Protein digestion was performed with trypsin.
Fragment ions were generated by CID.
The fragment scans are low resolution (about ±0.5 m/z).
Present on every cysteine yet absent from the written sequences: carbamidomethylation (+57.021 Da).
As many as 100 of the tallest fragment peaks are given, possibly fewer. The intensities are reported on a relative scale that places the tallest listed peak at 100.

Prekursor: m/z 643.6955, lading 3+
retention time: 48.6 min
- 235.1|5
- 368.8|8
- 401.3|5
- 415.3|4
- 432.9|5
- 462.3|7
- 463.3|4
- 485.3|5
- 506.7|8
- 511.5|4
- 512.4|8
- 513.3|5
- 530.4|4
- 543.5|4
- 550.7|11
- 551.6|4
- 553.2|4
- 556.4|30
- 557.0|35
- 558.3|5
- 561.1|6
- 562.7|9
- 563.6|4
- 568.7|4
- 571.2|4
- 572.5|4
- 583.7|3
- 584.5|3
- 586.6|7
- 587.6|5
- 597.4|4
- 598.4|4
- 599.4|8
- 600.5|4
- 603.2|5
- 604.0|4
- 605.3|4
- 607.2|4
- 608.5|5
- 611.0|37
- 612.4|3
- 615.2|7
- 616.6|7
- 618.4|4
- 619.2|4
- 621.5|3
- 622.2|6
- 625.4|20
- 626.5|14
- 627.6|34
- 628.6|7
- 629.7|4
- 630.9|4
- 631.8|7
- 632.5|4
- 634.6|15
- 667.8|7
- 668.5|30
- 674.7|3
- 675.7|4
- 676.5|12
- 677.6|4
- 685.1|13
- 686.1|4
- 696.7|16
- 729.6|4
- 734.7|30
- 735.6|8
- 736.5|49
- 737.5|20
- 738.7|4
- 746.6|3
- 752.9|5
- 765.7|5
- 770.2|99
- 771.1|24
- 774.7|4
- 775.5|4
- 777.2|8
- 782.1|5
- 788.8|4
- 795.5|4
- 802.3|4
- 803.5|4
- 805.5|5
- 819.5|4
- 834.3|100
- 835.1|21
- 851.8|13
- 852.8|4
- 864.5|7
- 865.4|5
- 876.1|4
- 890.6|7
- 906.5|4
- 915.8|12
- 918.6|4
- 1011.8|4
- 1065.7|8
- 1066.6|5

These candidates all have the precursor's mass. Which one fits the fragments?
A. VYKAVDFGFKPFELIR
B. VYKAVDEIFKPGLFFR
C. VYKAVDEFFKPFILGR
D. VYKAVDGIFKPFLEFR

Select B (VYKAVDEIFKPGLFFR). b and y ions matched in the spectrum: 14 for A, 22 for B, 15 for C and 10 for D.

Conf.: 99%
Assignments:
736.5,y6
864.5,y7 +K
506.7,y8 2+ +F
562.7,y9 2+ +I
627.6,y10 2+ +E
685.1,y11 2+ +D
734.7,y12 2+ +V
770.2,y13 2+ +A
834.3,y14 2+ +K
556.4,y14 3+
915.8,y15 2+ +Y
611.0,y15 3+
462.3,b4
805.5,b7 +VDE
918.6,b8 +I
1065.7,b9 +F
676.5,b6 or y11-NH3 2+
737.5,y6 13C
865.4,y7 13C
1066.6,b9 13C